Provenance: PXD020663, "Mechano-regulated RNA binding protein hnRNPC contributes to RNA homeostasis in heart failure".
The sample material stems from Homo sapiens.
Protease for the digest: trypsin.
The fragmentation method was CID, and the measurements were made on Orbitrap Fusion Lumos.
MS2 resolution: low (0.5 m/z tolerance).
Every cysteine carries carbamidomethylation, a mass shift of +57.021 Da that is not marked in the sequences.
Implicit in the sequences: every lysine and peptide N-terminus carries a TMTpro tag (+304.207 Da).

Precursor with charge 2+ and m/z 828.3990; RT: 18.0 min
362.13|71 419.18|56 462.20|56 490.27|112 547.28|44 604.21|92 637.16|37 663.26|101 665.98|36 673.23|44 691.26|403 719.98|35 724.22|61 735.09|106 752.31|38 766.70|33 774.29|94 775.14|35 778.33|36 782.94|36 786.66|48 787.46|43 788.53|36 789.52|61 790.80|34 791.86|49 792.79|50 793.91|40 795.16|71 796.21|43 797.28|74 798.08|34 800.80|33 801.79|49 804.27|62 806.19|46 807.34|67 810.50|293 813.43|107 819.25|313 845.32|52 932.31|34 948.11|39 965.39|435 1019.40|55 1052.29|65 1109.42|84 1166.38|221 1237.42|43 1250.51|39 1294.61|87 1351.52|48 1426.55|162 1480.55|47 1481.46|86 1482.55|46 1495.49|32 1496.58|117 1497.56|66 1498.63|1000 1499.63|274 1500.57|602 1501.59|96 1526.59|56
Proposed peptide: GGAGGSPGSSSGSGSSR (prob. 99%)
Chemical formula: C57[13C]7H107N21[15N]2O28
Calculated mass: 1654.7831 Da
Precursor mass error: +0.2 ppm
Explained intensity: 38%
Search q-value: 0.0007
Protein: Protein phosphatase 1 regulatory subunit 14C (PPP1R14C, Q8TAE6)
Organism: Homo sapiens
Observed mass: 1654.783 Da
Peaks accounted for:
mz,ion
637.16,y(7)
724.22,y(8) +S
965.39,y(11) +PGS
1052.29,y(12) +S
1109.42,y(13) +G
1166.38,y(14) +G
1237.42,y(15) +A
1294.61,y(16) +G
362.13,b(1) +G
419.18,b(2) +G
490.27,b(3) +A
547.28,b(4) +G
604.21,b(5) +G
691.26,b(6) +S
845.32,b(8) +PG
932.31,b(9) +S
1019.40,b(10) +S
1250.51,b(13) +SGS
1481.46,b(16) +GSS
673.23,b(6)-H2O
462.20,a(3)
663.26,a(6)
819.25,precursor-H2O^2+
1482.55,b(16) M+1